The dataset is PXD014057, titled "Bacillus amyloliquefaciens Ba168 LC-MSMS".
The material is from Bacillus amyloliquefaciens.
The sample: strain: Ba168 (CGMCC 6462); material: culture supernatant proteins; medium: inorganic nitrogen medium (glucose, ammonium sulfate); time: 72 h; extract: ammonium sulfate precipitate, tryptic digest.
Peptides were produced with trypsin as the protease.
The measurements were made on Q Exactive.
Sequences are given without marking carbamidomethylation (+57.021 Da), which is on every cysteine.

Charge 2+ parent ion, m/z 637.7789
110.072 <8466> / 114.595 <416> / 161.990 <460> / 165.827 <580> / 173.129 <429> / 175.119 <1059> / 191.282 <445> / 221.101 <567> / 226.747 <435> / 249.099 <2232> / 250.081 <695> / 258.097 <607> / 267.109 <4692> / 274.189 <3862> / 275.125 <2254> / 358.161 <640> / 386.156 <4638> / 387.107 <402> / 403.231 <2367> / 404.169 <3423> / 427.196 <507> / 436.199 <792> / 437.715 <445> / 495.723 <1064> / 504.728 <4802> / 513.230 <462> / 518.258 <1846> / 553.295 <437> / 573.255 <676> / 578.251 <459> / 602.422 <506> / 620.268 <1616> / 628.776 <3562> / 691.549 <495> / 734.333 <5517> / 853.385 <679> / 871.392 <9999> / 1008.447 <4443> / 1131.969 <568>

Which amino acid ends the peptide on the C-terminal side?
R = arginine.

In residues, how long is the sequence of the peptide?
Peptide length = 10 residues.

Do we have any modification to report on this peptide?
None.

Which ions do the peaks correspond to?
175.119 y1
274.189 y2
403.231 y3
518.258 y4
734.333 y6
871.392 y7
436.199 y7²⁺
1008.447 y8
504.728 y8²⁺
573.255 y9²⁺
267.109 b2
404.169 b3
853.385 y7-H2O
427.196 y7-H2O²⁺
495.723 y8-H2O²⁺
249.099 b2-H2O
386.156 b3-H2O
628.776 parent-H2O²⁺
275.125 internal HH
513.230 internal HHHT
110.072 Imm-H

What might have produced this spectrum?
EHHHTDDEVR
Confidence: confident